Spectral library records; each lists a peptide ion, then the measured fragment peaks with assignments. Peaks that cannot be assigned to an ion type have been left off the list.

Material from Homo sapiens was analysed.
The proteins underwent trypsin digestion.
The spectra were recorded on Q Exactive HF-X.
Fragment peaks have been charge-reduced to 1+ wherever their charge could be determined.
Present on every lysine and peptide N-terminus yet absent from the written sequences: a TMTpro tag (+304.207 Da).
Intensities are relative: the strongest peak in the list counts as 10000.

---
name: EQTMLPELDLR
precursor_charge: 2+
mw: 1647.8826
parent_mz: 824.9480
mz: [112.088, 158.093, 175.119, 199.108, 227.103, 271.177, 288.203, 305.215, 340.187, 403.231, 406.263, 434.257, 455.214, 516.315, 562.317, 568.297, 645.354, 663.365, 725.383, 742.411, 766.411, 776.395, 794.405, 855.492, 879.490, 907.488, 986.533, 1087.584, 1198.619, 1215.641, 1361.691, 1648.889]
ab: [247, 498, 2452, 247, 657, 715, 10000, 1201, 306, 263, 950, 931, 759, 498, 499, 235, 286, 1033, 368, 1091, 447, 239, 1860, 311, 578, 1387, 250, 455, 187, 770, 253, 1819]
ann: ["imm. R-NH3", "y1-NH3", "y1", "internal PE-CO", "internal PE", "y2-NH3", "y2", "intact tag", "internal LPE", "y3", "a1", "b1", "internal PELD", "y4", "b2", "internal PELDL", "y5", "b3", "y6-NH3", "y6", "a4", "b4-H2O", "b4", "y7", "a5", "b5", "y8", "y9", "y10-NH3", "y10", "b9", "parent"]
Certainty: very strong, 99%

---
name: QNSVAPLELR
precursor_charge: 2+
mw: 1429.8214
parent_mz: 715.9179
mz: [112.087, 158.092, 175.119, 271.176, 282.181, 288.203, 301.150, 305.214, 340.187, 405.278, 411.224, 417.246, 433.273, 453.271, 547.317, 606.352, 610.356, 616.339, 627.382, 634.349, 681.393, 698.420, 705.422, 733.417, 776.459, 797.489, 804.454, 884.520, 981.538, 998.563, 1014.595, 1143.633, 1430.829]
ab: [644, 1625, 6965, 1146, 320, 10000, 325, 1037, 2880, 736, 710, 465, 1846, 993, 1179, 551, 2099, 564, 2849, 2388, 1088, 2201, 1252, 3143, 311, 1165, 5086, 1592, 958, 2644, 510, 744, 8771]
ann: ["imm. R-NH3", "y1-NH3", "y1", "y2-NH3", "internal APL", "y2", "internal NSV", "intact tag", "internal PLE", "a1", "internal APLE", "y3", "b1", "internal PLEL", "b2", "a3", "y5-NH3", "b3-H2O", "y5", "b3", "y6-NH3", "y6", "a4", "b4", "a5", "y7", "b5", "y8", "y9-NH3", "y9", "b7", "b8", "parent"]
Certainty: very strong, 99%

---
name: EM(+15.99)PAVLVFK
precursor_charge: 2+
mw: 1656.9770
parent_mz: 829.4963
mz: [120.081, 268.166, 305.214, 381.249, 406.262, 434.257, 451.320, 517.295, 581.295, 598.389, 685.384, 697.457, 749.383, 784.453, 810.543, 848.453, 897.532, 909.608, 996.604, 1077.702, 1160.737]
ab: [1108, 2894, 7642, 1324, 2830, 9731, 10000, 4526, 2789, 8149, 3549, 4578, 1412, 5612, 4854, 1759, 5840, 1955, 3319, 2674, 1316]
ann: ["imm. F", "internal PAV", "intact tag", "internal PAVL", "a1", "b1", "y1", "b2-CH4SO", "b2", "y2", "b4-CH4SO", "y3", "b4", "b5-CH4SO", "y4", "b5", "b6-CH4SO", "y5", "b7-CH4SO", "y7", "y8-CH4SO"]
Certainty: very strong, 99%

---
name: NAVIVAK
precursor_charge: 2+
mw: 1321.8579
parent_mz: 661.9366
mz: [213.160, 284.197, 305.214, 391.263, 419.258, 451.321, 462.300, 490.296, 504.346, 522.358, 561.369, 572.340, 589.364, 621.427, 653.424, 674.452, 685.423, 702.449, 734.510, 773.521, 784.490, 801.517, 833.579, 872.554, 904.617, 1322.868]
ab: [266, 305, 1942, 694, 4228, 3710, 1684, 6799, 179, 5158, 2279, 277, 10000, 4304, 185, 650, 387, 7584, 2972, 319, 206, 4327, 921, 1733, 757, 4376]
ann: ["internal VI", "internal AVI", "intact tag", "a1", "b1", "y1", "a2", "b2", "y2-H2O", "y2", "a3", "b3-NH3", "b3", "y3", "parent-NH3²⁺", "a4", "b4-NH3", "b4", "y4", "a5", "b5-NH3", "b5", "y5", "b6", "y6", "parent"]
Certainty: very strong, 99%

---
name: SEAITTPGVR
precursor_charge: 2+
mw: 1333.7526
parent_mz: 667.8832
mz: [112.087, 158.093, 175.119, 254.148, 305.214, 392.247, 411.235, 428.262, 511.299, 512.283, 521.290, 529.308, 574.317, 592.327, 630.356, 705.411, 743.444, 788.449, 806.458, 814.478, 889.496, 907.505, 943.522, 1334.763]
ab: [651, 812, 4446, 1082, 1130, 723, 3673, 2762, 356, 356, 1051, 522, 765, 1992, 646, 1151, 522, 700, 791, 2080, 542, 603, 648, 10000]
ann: ["imm. R-NH3", "y1-NH3", "y1", "internal PGV", "intact tag", "b1", "y4-NH3", "y4", "y5-H2O", "y5-NH3", "b2", "y5", "b3-H2O", "b3", "y6", "b4", "y7", "b5-H2O", "b5", "y8", "b6-H2O", "b6", "y9", "parent"]
Certainty: very strong, 99%

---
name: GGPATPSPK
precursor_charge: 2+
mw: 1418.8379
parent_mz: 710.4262
mz: [185.092, 270.145, 305.214, 327.167, 362.236, 391.264, 419.258, 451.320, 516.311, 548.374, 559.353, 587.348, 635.406, 660.401, 670.386, 688.396, 714.448, 732.458, 833.506, 844.491, 854.469, 872.481, 983.586, 1001.596, 1058.617, 1419.847]
ab: [182, 223, 1381, 184, 1758, 239, 2388, 894, 226, 10000, 1636, 3977, 1146, 1868, 901, 6816, 404, 9307, 1544, 599, 557, 2296, 175, 943, 744, 7417]
ann: ["internal PS", "internal PAT", "intact tag", "internal GPAT", "b1", "a2", "b2", "y1", "b3", "y2", "a4", "b4", "y3", "a5", "b5-H2O", "b5", "y4-H2O", "y4", "y5", "a7", "b7-H2O", "b7", "y7-H2O", "y7", "y8", "parent"]
Certainty: very strong, 99%